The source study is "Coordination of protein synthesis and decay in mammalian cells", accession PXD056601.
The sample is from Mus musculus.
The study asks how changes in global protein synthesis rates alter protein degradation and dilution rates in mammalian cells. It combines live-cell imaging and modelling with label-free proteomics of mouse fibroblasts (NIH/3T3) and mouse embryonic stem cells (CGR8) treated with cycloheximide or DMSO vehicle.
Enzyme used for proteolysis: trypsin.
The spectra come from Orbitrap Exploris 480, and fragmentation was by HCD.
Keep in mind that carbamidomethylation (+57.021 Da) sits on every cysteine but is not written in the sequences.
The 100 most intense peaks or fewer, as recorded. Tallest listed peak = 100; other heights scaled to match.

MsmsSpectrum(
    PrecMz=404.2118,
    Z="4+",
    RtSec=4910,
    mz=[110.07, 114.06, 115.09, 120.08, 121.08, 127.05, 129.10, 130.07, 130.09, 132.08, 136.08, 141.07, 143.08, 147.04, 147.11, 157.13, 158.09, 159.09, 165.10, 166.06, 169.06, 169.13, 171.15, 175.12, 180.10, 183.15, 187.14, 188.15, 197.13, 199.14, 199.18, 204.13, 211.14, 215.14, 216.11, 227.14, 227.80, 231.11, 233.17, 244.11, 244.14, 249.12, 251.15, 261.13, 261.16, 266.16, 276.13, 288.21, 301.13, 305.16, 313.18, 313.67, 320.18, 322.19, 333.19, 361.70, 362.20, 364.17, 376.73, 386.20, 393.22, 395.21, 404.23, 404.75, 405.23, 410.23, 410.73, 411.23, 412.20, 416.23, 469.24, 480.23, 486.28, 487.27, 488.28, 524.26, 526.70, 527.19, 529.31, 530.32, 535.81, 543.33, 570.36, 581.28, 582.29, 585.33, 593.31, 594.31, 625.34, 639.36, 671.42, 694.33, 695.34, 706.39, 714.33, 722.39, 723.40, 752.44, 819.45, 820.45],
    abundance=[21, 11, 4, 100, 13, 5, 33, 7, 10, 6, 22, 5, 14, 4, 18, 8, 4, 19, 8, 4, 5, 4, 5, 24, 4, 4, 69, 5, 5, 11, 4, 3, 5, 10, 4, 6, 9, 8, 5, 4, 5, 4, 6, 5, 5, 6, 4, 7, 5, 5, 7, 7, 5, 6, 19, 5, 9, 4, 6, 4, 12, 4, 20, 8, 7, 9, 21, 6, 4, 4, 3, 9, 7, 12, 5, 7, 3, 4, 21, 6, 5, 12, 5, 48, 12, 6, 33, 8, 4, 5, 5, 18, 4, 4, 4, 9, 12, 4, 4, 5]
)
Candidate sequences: {"AAAATAPPSPGPAQPGPR": "45%", "something else": "55%"}
Precursor neutral mass: 1612.818 Da
Peak identities: 175.12 -> y1; 165.10 -> y3 2+; 625.34 -> y6; 313.18 -> y6 2+; 722.39 -> y7; 361.70 -> y7 2+; 143.08 -> b2; 386.20 -> b5; 158.09 -> y1-NH3; 115.09 -> a2